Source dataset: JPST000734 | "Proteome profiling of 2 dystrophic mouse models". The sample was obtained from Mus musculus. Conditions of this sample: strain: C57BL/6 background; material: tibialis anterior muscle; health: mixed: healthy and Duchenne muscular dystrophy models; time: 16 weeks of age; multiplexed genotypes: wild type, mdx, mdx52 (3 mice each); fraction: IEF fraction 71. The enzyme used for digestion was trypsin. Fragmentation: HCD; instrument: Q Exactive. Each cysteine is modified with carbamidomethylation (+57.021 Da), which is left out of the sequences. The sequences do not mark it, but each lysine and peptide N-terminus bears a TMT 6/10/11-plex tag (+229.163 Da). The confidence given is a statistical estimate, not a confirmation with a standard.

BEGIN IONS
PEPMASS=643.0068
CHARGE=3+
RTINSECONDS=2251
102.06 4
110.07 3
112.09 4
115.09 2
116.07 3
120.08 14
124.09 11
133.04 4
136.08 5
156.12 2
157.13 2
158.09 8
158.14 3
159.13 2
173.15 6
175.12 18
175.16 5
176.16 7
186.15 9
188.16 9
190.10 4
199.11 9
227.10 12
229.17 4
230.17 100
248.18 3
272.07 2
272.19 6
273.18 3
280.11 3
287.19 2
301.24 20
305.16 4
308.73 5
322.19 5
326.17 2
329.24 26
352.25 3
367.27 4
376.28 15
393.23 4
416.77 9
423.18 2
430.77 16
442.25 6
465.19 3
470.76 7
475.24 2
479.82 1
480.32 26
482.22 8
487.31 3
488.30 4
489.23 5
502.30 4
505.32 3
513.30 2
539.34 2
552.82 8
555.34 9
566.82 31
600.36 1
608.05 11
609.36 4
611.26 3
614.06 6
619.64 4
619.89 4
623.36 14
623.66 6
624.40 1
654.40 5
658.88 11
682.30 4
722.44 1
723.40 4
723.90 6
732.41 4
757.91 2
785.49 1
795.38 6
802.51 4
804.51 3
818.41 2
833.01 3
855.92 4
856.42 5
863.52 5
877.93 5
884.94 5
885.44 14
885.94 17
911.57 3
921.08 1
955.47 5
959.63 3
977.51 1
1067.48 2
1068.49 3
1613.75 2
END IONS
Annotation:
175.12 → y1
322.19 → y2
482.22 → y3
611.26 → y4
682.30 → y5
795.38 → y6
1067.48 → y8
287.19 → b1
430.77 → b4++
502.30 → b5++
566.82 → b6++
623.36 → b7++
658.88 → b8++
723.40 → b9++
158.09 → y1-NH3
305.16 → y2-NH3
465.19 → y3-NH3
102.06 → Imm-E
112.09 → Imm-R-NH3
120.08 → Imm-F
133.04 → Imm-C(cam)
230.17 → tag ion
723.90 → b9++ isotope
1068.49 → y8 isotope
Assignment: GKSEE(me)ELAECFR (confidence 0.80) / GKSEEE(me)LAECFR (confidence 0.05)
The peaks do not settle the modification site.